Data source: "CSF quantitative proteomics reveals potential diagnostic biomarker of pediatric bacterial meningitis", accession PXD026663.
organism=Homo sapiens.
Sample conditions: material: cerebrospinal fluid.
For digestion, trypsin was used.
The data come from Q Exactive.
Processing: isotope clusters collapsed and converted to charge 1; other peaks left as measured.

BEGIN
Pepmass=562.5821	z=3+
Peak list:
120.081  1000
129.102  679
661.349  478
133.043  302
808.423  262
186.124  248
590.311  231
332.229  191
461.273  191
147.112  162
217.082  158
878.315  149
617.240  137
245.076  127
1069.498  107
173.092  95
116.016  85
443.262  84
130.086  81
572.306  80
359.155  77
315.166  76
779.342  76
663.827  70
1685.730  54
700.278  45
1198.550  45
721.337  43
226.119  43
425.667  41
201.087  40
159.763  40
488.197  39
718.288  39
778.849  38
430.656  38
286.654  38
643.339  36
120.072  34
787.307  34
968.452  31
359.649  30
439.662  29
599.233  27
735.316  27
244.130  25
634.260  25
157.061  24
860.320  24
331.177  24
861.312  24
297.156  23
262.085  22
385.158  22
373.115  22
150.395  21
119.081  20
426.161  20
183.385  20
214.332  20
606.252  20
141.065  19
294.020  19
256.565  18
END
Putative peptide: no peptide assigned
Neutral mass: 1684.724 Da